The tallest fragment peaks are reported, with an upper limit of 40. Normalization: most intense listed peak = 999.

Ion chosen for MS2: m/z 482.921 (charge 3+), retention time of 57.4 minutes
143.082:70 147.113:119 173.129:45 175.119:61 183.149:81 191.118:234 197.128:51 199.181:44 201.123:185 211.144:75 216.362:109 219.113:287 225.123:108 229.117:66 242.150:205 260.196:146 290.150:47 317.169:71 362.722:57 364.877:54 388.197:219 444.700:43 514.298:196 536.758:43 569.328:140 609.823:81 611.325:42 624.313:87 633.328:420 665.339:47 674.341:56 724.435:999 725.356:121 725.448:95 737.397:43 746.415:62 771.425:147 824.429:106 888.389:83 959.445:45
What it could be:
- VEGDFKGPEIDLK (secure, 99%)
Molecular formula: C65H103N15O22; Matched intensity: 17%; Bonds covered: 6 of 12; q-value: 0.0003; Residues the ladder does not order: G3-K6, G7-E9, I10-D11
Peak assignments: 147.11 [y1], 260.20 [y2], 771.43 [y7], 609.82 [y11++], 674.34 [y12++], 229.12 [b2], 959.45 [b9], 665.34 [y12-H2O++], 201.12 [a2]

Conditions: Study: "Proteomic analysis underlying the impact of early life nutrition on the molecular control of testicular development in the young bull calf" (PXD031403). In terms of species, the sample is from Bos taurus. Experimental condition: material: testes parenchyma. The digestion used trypsin. Tandem mass spectra were obtained on Q Exactive by means of HCD fragmentation.